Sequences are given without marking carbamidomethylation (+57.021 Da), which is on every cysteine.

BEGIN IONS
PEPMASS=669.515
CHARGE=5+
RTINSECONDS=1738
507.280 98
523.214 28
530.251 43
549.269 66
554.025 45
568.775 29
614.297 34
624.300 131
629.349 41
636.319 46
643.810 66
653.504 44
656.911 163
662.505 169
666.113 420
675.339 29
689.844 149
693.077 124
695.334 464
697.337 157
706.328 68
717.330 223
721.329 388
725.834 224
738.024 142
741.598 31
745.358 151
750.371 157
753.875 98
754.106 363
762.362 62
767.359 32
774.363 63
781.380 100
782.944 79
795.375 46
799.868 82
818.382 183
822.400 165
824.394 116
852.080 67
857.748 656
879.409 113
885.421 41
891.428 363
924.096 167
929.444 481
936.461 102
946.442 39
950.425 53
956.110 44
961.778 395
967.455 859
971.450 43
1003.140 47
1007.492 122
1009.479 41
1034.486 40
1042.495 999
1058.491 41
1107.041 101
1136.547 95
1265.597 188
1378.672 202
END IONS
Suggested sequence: NTDLNNTTEEKPDVEHQIEEKENESSSVK
Conf.: near certain, 99%
PTMs: none
Monoisotopic mass: 3342.5335 Da
Matched intensity: 60%
Backbone bonds with an ion: 17 of 28
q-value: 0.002
Protein: Sister chromatid cohesion protein PDS5 homolog C (PDS5C, Q8GUP3)
Position in protein: 342-370
Protein's organism: Arabidopsis thaliana
Observed mass: 3342.539 Da
Identified fragments: {"1042.495": "y18^2+", "967.455": "y25^3+", "857.748": "y22^3+", "929.444": "y24^3+", "695.334": "y18^3+", "666.113": "p-NH3^5+", "891.428": "y23^3+", "1378.672": "y12", "1265.597": "y11", "822.400": "y14^2+", "750.371": "y7", "745.358": "y13-NH3^2+", "689.844": "y12^2+", "738.024": "y19^3+", "624.300": "y11-H2O^2+", "1007.492": "y9", "879.409": "y8", "936.461": "y16^2+", "507.280": "y5", "753.875": "y13^2+", "1136.547": "y10", "636.319": "y6", "946.442": "b24^3+", "568.775": "y10^2+"}

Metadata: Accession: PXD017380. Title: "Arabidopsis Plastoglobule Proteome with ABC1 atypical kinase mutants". Source organism: Arabidopsis thaliana. Recorded for this sample: strain: Col-0; time: 2.5 weeks growth; medium: soil, 16 hour photoperiod. Peptides were generated by digestion with trypsin. Acquired on Q Exactive.